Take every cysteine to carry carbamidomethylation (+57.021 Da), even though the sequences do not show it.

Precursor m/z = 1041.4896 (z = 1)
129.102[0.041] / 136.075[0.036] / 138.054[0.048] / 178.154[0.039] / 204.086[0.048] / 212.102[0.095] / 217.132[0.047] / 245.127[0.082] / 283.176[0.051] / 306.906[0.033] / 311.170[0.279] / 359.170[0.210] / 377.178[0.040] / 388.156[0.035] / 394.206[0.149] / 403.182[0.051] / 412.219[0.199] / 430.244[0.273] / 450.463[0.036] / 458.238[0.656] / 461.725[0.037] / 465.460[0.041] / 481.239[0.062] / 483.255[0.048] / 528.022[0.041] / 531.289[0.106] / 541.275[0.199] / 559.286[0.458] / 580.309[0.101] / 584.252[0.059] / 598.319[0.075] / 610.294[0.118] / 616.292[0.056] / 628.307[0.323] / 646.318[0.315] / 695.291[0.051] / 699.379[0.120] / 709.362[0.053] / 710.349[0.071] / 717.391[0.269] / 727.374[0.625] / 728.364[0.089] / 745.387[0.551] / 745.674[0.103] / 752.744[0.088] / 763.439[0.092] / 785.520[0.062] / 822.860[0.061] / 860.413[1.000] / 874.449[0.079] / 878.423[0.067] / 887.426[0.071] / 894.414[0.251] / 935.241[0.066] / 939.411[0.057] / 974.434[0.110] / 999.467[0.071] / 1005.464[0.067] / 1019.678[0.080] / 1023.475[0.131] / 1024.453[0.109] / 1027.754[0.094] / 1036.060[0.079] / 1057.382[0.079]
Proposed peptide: FPNVTSVDY
Confidence: confident
Close rivals: none close
Modified residues: none
Chemical formula: C48H68N10O16
Precursor mass error: +0.8 ppm
Explained intensity: 71%
Cleavages seen: 8 of 8
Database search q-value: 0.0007
Precursor neutral mass: 1040.482 Da
Assigned peaks:
| m/z | ion |
|---|---|
| 136.075 | immonium Y |
| 212.102 | internal-PN |
| 217.132 | a2 |
| 245.127 | b2 |
| 311.170 | internal-PNV |
| 359.170 | b3 |
| 403.182 | internal-TSVD |
| 412.219 | internal-PNVT |
| 430.244 | a4 |
| 458.238 | b4 |
| 531.289 | a5 |
| 541.275 | b5-H2O |
| 559.286 | b5 |
| 584.252 | y5 |
| 598.319 | internal-PNVTSV |
| 628.307 | b6-H2O |
| 646.318 | b6 |
| 717.391 | a7 |
| 727.374 | b7-H2O |
| 728.364 | b7-NH3 |
| 745.387 | b7 |
| 860.413 | b8 |
| 894.414 | y8 |
| 1023.475 | precursor-H2O |
| 1024.453 | precursor-NH3 |

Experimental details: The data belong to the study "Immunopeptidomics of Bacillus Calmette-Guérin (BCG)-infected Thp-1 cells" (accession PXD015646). Experimental condition: organism: Homo sapiens infected with Mycobacterium bovis BCG; strain: THP-1; material: macrophage-like cells (PMA-differentiated); treatment: infection with BCG-GFP; extract: HLA class I-bound peptides (W6/32 immunoprecipitation); fraction: pooled even HPLC fractions. Measurement was carried out with no protease digestion. Instrument for these spectra: Orbitrap Fusion Lumos.